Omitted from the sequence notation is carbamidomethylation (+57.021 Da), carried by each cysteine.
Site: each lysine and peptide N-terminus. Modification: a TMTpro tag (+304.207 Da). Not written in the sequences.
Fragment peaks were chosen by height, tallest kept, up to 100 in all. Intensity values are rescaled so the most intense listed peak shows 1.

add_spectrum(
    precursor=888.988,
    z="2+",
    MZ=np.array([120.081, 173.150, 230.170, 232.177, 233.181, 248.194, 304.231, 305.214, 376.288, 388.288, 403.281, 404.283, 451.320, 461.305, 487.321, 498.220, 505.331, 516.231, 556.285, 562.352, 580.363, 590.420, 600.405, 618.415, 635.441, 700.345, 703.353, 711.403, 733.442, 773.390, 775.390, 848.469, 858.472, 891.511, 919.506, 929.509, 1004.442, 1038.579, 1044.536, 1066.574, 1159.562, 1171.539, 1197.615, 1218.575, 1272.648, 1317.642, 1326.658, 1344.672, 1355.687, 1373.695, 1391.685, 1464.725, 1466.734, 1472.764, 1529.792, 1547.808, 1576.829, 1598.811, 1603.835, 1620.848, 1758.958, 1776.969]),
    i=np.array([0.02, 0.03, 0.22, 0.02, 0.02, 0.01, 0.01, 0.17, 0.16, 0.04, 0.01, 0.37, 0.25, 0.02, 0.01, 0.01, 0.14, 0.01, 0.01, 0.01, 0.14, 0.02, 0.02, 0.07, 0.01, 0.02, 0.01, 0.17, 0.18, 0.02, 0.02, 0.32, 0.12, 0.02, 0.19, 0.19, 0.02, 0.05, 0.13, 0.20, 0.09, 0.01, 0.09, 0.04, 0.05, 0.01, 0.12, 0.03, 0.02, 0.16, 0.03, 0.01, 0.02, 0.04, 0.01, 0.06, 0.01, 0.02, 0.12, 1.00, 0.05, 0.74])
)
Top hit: VTLDDAFMEK
Est. probability: 99%
Mods: only the fixed ones
Theoretical neutral mass: 1775.9625 Da
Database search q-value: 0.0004
Protein: Pyruvate kinase (PKM, A0A9F2Q4F9)
Location: 137-146
Protein's organism: Python bivittatus
Fragment annotation: imm. F 120.081, whole tag 305.214, a1 376.288, b1 404.283, y1 451.320, b2-H2O 487.321, b2 505.331, y2-H2O 562.352, y2 580.363, a3 590.420, b3-H2O 600.405, b3 618.415, y3 711.403, b4 733.442, b5 848.469, y4 858.472, a6 891.511, b6 919.506, y5 929.509, a7 1038.579, y6 1044.536, b7 1066.574, y7 1159.562, b8 1197.615, y8 1272.648, b9 1326.658, y9-H2O 1355.687, y9 1373.695, prec 1776.969

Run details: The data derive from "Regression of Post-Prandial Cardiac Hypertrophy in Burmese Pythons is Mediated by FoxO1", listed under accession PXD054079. The sample material stems from Python bivittatus. Recorded for this sample: material: heart ventricle tissue; mixed: pooled feeding timepoints (TMT multiplex). enzyme=trypsin. Instrument used: Q Exactive HF-X. Note that fragments of known charge are reported as if singly charged.